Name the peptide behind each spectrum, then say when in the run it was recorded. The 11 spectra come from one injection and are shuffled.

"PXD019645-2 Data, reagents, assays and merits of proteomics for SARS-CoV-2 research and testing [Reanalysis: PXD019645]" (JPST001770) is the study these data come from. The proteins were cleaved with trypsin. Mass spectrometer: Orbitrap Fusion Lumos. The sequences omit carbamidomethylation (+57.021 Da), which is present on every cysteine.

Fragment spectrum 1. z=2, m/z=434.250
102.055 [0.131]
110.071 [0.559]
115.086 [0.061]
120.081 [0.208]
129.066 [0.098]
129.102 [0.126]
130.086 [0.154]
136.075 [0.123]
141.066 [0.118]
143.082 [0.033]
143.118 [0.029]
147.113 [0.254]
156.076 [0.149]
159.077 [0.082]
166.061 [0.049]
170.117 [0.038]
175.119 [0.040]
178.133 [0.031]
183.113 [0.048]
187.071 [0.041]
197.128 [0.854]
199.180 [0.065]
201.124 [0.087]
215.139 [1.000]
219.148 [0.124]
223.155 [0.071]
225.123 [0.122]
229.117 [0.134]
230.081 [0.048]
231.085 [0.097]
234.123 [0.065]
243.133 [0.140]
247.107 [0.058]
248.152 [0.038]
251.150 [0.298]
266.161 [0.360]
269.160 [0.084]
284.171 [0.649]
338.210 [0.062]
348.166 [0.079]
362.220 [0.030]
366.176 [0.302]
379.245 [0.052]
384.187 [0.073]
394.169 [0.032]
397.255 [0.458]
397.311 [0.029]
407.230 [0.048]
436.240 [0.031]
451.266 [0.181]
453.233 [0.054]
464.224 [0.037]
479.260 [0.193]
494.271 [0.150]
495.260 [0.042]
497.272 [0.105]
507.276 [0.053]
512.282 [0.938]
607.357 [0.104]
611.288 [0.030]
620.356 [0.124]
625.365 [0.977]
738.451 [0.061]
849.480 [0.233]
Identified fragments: 147.113 [y(1) +K] | 284.171 [y(2) +H] | 397.255 [y(3) +L] | 512.282 [y(4) +D] | 625.365 [y(5) +L] | 738.451 [y(6) +L] | 243.133 [b(2) +EL] | 129.102 [y(1)-H2O] | 130.086 [y(1)-NH3] | 266.161 [y(2)-H2O] | 379.245 [y(3)-H2O] | 494.271 [y(4)-H2O] | 495.260 [y(4)-NH3] | 607.357 [y(5)-H2O] | 225.123 [b(2)-H2O] | 338.210 [b(3)-H2O] | 453.233 [b(4)-H2O] | 102.055 [a(1)] | 215.139 [a(2)] | 201.124 [internal LD-CO] | 223.155 [internal LH-CO] | 229.117 [internal LD] | 251.150 [internal LH] | 366.176 [internal DLH] | 479.260 [internal LDLH] | 110.071 [immonium H]
First choice: ELLDLHK
ID confidence: 99%
Elution time: 7.3 minutes

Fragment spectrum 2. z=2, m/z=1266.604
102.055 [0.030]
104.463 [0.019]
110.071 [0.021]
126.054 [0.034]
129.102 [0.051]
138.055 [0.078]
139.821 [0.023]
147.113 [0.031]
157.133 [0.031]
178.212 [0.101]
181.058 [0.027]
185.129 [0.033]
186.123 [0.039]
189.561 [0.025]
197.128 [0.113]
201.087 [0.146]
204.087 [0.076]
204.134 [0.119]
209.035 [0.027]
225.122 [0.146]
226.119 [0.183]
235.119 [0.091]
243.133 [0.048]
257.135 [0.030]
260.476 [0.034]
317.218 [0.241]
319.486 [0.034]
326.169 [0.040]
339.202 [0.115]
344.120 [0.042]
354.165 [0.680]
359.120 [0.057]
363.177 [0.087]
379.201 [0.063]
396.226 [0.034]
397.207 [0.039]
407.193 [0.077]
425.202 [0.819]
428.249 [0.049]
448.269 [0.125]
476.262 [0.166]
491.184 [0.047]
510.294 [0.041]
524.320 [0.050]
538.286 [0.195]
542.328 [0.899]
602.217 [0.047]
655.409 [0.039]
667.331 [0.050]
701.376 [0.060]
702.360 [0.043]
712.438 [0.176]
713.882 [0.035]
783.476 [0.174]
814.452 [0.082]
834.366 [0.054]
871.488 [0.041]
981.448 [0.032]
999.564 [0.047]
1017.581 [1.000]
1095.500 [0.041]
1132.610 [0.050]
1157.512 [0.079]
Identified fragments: 147.113 [y(1) +K] | 204.134 [y(2) +G] | 317.218 [y(3) +L] | 542.328 [y(5) +PQ] | 655.409 [y(6) +L] | 712.438 [y(7) +G] | 783.476 [y(8) +A] | 1017.581 [y(10) +PH] | 1132.610 [y(11) +D] | 225.122 [b(2) +(-17.03)-QL] | 354.165 [b(3) +E] | 425.202 [b(4) +A] | 538.286 [b(5) +L] | 667.331 [b(6) +E] | 1157.512 [b(10)] | 129.102 [y(1)-H2O] | 186.123 [y(2)-H2O] | 428.249 [y(4)-NH3] | 407.193 [b(4)-H2O] | 197.128 [a(2)] | 326.169 [a(3)] | 397.207 [a(4)] | 510.294 [a(5)] | 157.133 [internal AL-CO] | 185.129 [internal AL] | 201.087 [internal EA] | 226.119 [internal PQ] | 235.119 [internal PH] | 243.133 [internal LE] | 339.202 [internal LPQ] | 344.120 [internal NDN] | 359.120 [internal END] | 363.177 [internal PHAG] | 396.226 [internal GLPQ] | 476.262 [internal PHAGL] | 491.184 [internal NDNF] | 102.055 [immonium E] | 110.071 [immonium H]
First choice: (-17.03)-QLEALENDNFQDDPHAGLPQLGK
ID confidence: 99%
Elution time: 14.9 minutes

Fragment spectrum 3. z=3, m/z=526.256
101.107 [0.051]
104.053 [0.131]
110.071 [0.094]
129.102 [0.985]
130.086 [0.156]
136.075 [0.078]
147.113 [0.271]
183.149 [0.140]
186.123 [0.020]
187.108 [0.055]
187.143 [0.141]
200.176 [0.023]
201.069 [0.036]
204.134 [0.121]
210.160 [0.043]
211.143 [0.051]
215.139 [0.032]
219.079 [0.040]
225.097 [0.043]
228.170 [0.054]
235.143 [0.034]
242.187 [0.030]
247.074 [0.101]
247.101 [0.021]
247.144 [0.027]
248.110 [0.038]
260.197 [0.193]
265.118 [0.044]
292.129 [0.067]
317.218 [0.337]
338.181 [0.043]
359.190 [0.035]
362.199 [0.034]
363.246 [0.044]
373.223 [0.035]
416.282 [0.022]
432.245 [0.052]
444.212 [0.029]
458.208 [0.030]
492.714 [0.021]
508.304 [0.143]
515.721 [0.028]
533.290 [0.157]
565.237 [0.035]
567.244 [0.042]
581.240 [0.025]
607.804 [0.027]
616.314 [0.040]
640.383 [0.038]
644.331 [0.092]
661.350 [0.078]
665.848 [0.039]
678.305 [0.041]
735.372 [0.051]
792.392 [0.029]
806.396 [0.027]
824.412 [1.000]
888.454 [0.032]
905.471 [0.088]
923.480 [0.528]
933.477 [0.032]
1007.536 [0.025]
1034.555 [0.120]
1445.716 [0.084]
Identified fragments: 147.113 [y(1) +K] | 204.134 [y(2) +G] | 317.218 [y(3) +I] | 416.282 [y(4) +V] | 640.383 [y(6) +SH] | 1007.536 [y(9) +TEH] | 616.314 [y(11)^2 +SH] | 665.848 [y(12)^2 +V] | 1445.716 [y(13) +D] | 247.074 [b(2) +MD] | 581.240 [b(10)^2] | 129.102 [y(1)-H2O] | 130.086 [y(1)-NH3] | 186.123 [y(2)-H2O] | 187.108 [y(2)-NH3] | 888.454 [y(8)-H2O] | 607.804 [y(11)-NH3^2] | 678.305 [b(12)-H2O^2] | 219.079 [a(2)] | 101.107 [immonium K] | 104.053 [immonium M] | 110.071 [immonium H]
First choice: MDVSHTEHSHVIGK
ID confidence: 99%
Elution time: 3.8 minutes

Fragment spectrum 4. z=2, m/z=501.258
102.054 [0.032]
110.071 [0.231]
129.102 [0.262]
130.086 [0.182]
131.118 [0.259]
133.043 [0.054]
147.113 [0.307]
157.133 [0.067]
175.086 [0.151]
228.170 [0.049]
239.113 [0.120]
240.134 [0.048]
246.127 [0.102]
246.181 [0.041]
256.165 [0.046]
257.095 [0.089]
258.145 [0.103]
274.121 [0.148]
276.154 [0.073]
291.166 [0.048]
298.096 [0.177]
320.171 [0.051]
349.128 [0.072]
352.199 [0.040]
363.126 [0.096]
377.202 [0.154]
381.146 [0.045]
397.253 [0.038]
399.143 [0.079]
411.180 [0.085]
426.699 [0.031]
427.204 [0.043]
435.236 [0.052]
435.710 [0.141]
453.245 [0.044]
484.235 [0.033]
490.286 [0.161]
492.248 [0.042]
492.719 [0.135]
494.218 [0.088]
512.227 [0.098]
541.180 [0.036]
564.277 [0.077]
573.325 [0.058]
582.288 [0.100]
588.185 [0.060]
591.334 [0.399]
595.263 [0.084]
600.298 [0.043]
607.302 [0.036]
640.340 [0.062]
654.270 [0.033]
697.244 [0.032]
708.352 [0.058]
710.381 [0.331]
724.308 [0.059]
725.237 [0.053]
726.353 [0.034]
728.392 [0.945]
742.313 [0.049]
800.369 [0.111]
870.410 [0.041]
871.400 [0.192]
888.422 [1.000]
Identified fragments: 147.113 [y(1) +K] | 276.154 [y(2) +E] | 377.202 [y(3) +T] | 490.286 [y(4) +L] | 591.334 [y(5) +T] | 728.392 [y(6) +H] | 888.422 [y(7) +C] | 274.121 [b(2) +IC] | 411.180 [b(3) +H] | 512.227 [b(4) +T] | 726.353 [b(6) +LT] | 129.102 [y(1)-H2O] | 130.086 [y(1)-NH3] | 258.145 [y(2)-H2O] | 573.325 [y(5)-H2O] | 710.381 [y(6)-H2O] | 870.410 [y(7)-H2O] | 871.400 [y(7)-NH3] | 435.710 [y(7)-H2O^2] | 494.218 [b(4)-H2O] | 607.302 [b(5)-H2O] | 708.352 [b(6)-H2O] | 246.127 [a(2)] | 484.235 [a(4)] | 492.248 [precursor-H2O^2] | 239.113 [internal HT] | 298.096 [internal CH] | 352.199 [internal HTL] | 399.143 [internal CHT] | 453.245 [internal HTLT] | 102.054 [immonium E] | 110.071 [immonium H] | 133.043 [immonium C(cam)]
First choice: ICHTLTEK
ID confidence: 99%
Elution time: 2.8 minutes

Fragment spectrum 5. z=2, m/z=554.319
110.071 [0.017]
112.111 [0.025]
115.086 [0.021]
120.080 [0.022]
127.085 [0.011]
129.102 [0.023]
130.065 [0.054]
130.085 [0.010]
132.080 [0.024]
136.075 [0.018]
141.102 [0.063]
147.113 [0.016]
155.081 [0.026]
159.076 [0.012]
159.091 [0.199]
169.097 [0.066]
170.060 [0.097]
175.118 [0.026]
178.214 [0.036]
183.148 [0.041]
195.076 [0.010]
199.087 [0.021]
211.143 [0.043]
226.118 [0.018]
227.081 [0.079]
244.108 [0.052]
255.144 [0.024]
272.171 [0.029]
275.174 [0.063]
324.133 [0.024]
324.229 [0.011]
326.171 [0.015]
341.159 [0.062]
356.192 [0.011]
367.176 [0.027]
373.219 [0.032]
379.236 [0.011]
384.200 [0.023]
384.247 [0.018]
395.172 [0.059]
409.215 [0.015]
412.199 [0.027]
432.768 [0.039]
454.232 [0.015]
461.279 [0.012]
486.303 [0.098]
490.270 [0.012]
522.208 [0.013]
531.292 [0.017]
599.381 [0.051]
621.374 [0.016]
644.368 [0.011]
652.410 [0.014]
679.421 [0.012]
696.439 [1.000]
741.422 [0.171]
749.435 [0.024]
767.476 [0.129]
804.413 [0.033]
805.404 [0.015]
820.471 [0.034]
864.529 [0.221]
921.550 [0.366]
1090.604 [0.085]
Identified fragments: 175.118 [y(1) +R] | 272.171 [y(2) +P] | 373.219 [y(3) +T] | 486.303 [y(4) +L] | 599.381 [y(5) +L] | 696.439 [y(6) +P] | 767.476 [y(7) +A] | 864.529 [y(8) +P] | 432.768 [y(8)^2] | 921.550 [y(9) +G] | 461.279 [y(9)^2] | 244.108 [b(2) +WG] | 341.159 [b(3) +P] | 412.199 [b(4) +A] | 255.144 [y(2)-NH3] | 356.192 [y(3)-NH3] | 384.200 [a(4)] | 127.085 [internal GP-CO] | 141.102 [internal PA-CO] | 155.081 [internal GP] | 169.097 [internal PA] | 183.148 [internal PL-CO] | 211.143 [internal PL] | 226.118 [internal GPA] | 324.229 [internal PLL] | 379.236 [internal PAPL] | 159.091 [immonium W]
First choice: WGPAPLLTPR
ID confidence: 99%
Elution time: 12.1 minutes

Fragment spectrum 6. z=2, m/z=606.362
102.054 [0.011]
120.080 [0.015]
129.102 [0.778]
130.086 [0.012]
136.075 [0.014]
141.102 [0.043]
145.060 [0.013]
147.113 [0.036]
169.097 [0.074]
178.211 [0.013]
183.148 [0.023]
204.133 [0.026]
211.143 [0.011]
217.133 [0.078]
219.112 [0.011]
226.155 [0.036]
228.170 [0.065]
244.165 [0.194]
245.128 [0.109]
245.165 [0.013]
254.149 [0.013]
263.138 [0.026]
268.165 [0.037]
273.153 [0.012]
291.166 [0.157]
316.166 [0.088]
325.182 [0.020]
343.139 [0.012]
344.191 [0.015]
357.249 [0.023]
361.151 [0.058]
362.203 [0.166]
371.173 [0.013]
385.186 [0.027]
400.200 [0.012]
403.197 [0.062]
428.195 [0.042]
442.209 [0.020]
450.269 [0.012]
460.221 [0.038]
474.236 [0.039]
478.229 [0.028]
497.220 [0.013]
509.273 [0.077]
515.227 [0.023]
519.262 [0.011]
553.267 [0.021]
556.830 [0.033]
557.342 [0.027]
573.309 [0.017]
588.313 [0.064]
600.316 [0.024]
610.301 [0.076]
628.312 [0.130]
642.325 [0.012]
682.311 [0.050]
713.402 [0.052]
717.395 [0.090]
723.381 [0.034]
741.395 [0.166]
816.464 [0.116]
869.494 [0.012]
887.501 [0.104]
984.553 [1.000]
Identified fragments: 147.113 [y(1) +K] | 244.165 [y(2) +P] | 357.249 [y(3) +L] | 717.395 [y(6) +CSL] | 816.464 [y(7) +V] | 887.501 [y(8) +A] | 984.553 [y(9) +P] | 556.830 [y(10)^2 +K] | 228.170 [b(2) +VK] | 129.102 [y(1)-H2O] | 130.086 [y(1)-NH3] | 226.155 [y(2)-H2O] | 869.494 [y(8)-H2O] | 211.143 [b(2)-NH3] | 268.165 [internal PAV] | 361.151 [internal CSL] | 428.195 [internal PAVC] | 460.221 [internal VCSL] | 474.236 [internal CSLL] | 515.227 [internal PAVCS] | 628.312 [internal PAVCSL]
First choice: VKPAVCSLLPK
ID confidence: 99%
Elution time: 8.5 minutes

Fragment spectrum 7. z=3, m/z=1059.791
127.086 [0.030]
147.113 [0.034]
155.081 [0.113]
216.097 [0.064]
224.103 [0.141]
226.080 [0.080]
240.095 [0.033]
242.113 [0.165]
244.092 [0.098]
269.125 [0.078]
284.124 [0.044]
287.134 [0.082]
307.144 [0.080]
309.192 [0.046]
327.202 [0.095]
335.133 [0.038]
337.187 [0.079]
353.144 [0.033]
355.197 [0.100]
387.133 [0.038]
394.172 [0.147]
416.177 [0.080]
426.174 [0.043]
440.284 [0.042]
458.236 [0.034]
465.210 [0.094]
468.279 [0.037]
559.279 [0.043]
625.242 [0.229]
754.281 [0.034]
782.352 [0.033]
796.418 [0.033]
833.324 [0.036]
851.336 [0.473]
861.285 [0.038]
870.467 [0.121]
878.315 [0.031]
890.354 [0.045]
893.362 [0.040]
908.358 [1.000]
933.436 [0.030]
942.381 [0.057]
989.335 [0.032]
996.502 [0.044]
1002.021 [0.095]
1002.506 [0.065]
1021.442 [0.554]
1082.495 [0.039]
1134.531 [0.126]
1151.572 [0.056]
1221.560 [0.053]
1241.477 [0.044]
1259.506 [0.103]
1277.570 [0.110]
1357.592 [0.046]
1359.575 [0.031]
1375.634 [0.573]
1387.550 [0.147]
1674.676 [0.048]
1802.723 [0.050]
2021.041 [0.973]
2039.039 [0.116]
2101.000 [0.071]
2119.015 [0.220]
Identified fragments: 147.113 [y(1) +K] | 307.144 [y(2) +C] | 394.172 [y(3) +S] | 465.210 [y(4) +A] | 625.242 [y(5) +C] | 754.281 [y(6) +E] | 851.336 [y(7) +P] | 426.174 [y(7)^2] | 908.358 [y(8) +G] | 1021.442 [y(9) +L] | 1134.531 [y(10) +I] | 1221.560 [y(11) +S] | 1375.634 [y(13) +PG] | 287.134 [b(3) +ATN] | 416.177 [b(4) +E] | 1082.495 [b(10)] | 1674.676 [b(15)] | 1802.723 [b(16) +Q] | 224.103 [y(4)-H2O^2] | 833.324 [y(7)-H2O] | 890.354 [y(8)-H2O] | 155.081 [b(2)-H2O] | 269.125 [b(3)-H2O] | 933.436 [b(9)-H2O] | 893.362 [b(16)-NH3^2] | 216.097 [internal TN] | 226.080 [internal NE-H2O] | 242.113 [internal PGS] | 244.092 [internal NE] | 284.124 [internal GPE] | 355.197 [internal PGSI] | 387.133 [internal PEC] | 468.279 [internal PGSIL]
First choice: ATNEPSLTHMDCSTEQPGSILGPECASCK
ID confidence: 99%
Elution time: 10.3 minutes

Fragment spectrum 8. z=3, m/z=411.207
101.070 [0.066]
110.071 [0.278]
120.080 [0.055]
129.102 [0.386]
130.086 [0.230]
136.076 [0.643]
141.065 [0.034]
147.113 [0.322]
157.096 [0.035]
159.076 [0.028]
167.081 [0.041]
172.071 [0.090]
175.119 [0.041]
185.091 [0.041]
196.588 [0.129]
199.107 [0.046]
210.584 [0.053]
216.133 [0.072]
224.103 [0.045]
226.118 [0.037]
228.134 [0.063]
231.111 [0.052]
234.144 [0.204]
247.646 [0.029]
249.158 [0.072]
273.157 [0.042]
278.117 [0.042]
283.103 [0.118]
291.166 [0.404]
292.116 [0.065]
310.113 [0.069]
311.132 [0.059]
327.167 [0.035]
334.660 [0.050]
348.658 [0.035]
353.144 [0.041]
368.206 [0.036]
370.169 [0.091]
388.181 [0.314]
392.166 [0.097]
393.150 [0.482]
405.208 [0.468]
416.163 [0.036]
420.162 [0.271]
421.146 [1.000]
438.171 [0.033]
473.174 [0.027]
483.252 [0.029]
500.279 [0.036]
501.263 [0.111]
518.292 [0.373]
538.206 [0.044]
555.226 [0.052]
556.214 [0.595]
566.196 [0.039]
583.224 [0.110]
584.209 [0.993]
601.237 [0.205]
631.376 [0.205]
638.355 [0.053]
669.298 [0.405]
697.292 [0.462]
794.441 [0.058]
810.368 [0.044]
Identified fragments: 147.113 [y(1) +K] | 234.144 [y(2) +S] | 291.166 [y(3) +G] | 405.208 [y(4) +N] | 518.292 [y(5) +L] | 631.376 [y(6) +I] | 794.441 [y(7) +Y] | 438.171 [b(4)] | 601.237 [b(5) +Y] | 129.102 [y(1)-H2O] | 130.086 [y(1)-NH3] | 216.133 [y(2)-H2O] | 273.157 [y(3)-H2O] | 388.181 [y(4)-NH3] | 500.279 [y(5)-H2O] | 501.263 [y(5)-NH3] | 283.103 [b(3)-H2O] | 420.162 [b(4)-H2O] | 421.146 [b(4)-NH3] | 210.584 [b(4)-H2O^2] | 583.224 [b(5)-H2O] | 584.209 [b(5)-NH3] | 292.116 [b(5)-H2O^2] | 697.292 [b(6)-NH3] | 348.658 [b(6)-H2O^2] | 810.368 [b(7)-NH3] | 101.070 [a(1)] | 172.071 [internal NG] | 228.134 [internal LN] | 310.113 [internal GDH] | 473.174 [internal GDHY] | 110.071 [immonium H] | 136.076 [immonium Y]
First choice: QGDHYILNGSK
ID confidence: 99%
Elution time: 5.0 minutes

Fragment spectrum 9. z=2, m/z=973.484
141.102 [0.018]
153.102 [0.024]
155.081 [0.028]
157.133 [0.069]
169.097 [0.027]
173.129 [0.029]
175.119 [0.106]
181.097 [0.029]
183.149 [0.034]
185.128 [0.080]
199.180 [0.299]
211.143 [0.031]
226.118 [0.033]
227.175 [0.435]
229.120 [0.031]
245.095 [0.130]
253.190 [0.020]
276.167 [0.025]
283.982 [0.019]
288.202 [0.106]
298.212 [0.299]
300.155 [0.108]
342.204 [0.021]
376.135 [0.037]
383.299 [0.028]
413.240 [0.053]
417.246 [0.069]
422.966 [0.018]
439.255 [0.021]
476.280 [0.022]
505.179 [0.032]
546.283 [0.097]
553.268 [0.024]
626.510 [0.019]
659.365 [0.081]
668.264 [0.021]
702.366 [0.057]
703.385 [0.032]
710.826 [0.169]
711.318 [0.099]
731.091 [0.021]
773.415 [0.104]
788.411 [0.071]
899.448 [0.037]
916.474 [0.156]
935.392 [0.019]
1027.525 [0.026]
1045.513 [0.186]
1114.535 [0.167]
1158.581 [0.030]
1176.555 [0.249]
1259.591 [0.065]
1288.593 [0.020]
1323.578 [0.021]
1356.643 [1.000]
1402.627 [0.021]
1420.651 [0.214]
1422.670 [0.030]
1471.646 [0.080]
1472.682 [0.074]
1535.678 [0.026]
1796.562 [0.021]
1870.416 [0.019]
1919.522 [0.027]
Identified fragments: 175.119 [y(1) +R] | 288.202 [y(2) +I] | 417.246 [y(3) +E] | 546.283 [y(4) +E] | 659.365 [y(5) +I] | 788.411 [y(6) +E] | 916.474 [y(7) +Q] | 1045.513 [y(8) +E] | 1176.555 [y(9) +M] | 1323.578 [y(10) +M(+15.99)] | 1420.651 [y(11) +P] | 710.826 [y(11)^2] | 1535.678 [y(12) +D] | 227.175 [b(2) +LL] | 298.212 [b(3) +A] | 899.448 [y(7)-NH3] | 1259.591 [y(10)-CH4SO] | 1356.643 [y(11)-CH4SO] | 1402.627 [y(11)-H2O] | 199.180 [a(2)] | 157.133 [internal LA-CO] | 185.128 [internal LA] | 229.120 [internal LD] | 245.095 [internal PM(+15.99)] | 300.155 [internal ALD] | 376.135 [internal PM(+15.99)M] | 413.240 [internal LALD] | 505.179 [internal PM(+15.99)ME]
First choice: LLALDPM(+15.99)MEQEIEEIR
ID confidence: 98%
Elution time: 15.4 minutes

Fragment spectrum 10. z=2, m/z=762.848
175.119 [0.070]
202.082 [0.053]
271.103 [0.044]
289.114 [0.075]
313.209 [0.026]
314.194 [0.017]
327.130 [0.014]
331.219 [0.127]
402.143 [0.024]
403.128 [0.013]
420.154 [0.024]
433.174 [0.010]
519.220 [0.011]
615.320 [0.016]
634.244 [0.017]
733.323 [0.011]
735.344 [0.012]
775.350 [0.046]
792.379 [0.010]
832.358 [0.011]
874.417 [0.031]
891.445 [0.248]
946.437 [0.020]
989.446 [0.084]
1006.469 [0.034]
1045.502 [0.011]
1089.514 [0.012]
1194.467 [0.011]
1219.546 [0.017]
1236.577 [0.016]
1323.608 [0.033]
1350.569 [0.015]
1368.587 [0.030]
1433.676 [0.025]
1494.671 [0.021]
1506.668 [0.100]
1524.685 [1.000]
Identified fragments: 175.119 [y(1) +R] | 331.219 [y(2) +R] | 792.379 [y(6)] | 891.445 [y(7) +V] | 1006.469 [y(8) +D] | 1236.577 [y(10) +MV] | 1323.608 [y(11) +S] | 202.082 [b(2) +SN] | 289.114 [b(3) +S] | 420.154 [b(4) +M] | 519.220 [b(5) +V] | 634.244 [b(6) +D] | 733.323 [b(7) +V] | 1194.467 [b(11)] | 1350.569 [b(12) +R] | 313.209 [y(2)-H2O] | 314.194 [y(2)-NH3] | 615.320 [y(5)-NH3] | 775.350 [y(6)-NH3] | 874.417 [y(7)-NH3] | 989.446 [y(8)-NH3] | 1219.546 [y(10)-NH3] | 271.103 [b(3)-H2O] | 402.143 [b(4)-H2O] | 403.128 [b(4)-NH3] | 1524.685 [precursor] | 433.174 [internal SMVD]
First choice: SNSMVDVCSVDRR
ID confidence: 99%
Elution time: 6.5 minutes

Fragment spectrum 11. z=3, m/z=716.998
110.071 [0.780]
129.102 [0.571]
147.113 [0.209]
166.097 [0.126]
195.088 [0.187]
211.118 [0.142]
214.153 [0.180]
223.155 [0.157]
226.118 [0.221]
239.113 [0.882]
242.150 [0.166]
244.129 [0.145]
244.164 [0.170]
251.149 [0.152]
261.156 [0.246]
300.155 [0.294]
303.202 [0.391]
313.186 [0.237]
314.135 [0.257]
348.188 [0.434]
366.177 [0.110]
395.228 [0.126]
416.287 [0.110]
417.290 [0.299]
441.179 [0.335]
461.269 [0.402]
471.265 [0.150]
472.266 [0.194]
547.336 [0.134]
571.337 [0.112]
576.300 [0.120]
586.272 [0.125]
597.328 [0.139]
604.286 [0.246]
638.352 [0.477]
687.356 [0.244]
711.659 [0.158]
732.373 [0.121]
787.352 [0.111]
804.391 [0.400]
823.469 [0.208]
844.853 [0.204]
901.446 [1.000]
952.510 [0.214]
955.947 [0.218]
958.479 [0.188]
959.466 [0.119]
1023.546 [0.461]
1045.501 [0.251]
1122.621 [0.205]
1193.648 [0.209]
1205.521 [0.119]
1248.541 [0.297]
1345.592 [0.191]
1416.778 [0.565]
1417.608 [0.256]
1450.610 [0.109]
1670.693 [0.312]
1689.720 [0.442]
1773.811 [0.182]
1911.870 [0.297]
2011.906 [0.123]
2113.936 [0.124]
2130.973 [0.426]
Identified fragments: 147.113 [y(1) +K] | 261.156 [y(2) +N] | 348.188 [y(3) +S] | 461.269 [y(4) +I] | 576.300 [y(5) +D] | 804.391 [y(7) +PM] | 901.446 [y(8) +P] | 958.479 [y(9) +G] | 1045.501 [y(10) +S] | 1205.521 [y(11) +C] | 1417.608 [y(13) +PD] | 1773.811 [y(16) +IDK] | 955.947 [y(17)^2 +H] | 2011.906 [y(18) +T] | 239.113 [b(2) +HT] | 604.286 [b(5) +HID] | 732.373 [b(6) +K] | 1248.541 [b(11)] | 1345.592 [b(12) +P] | 787.352 [b(14)^2 +PM] | 844.853 [b(15)^2 +D] | 129.102 [y(1)-H2O] | 244.129 [y(2)-NH3] | 586.272 [b(5)-H2O] | 1670.693 [b(15)-H2O] | 211.118 [a(2)] | 223.155 [internal HI-CO] | 251.149 [internal HI] | 366.177 [internal HID] | 441.179 [internal PPMD] | 110.071 [immonium H]
First choice: HTHIDKPDCSGPPMDISNK
ID confidence: 99%
Elution time: 6.1 minutes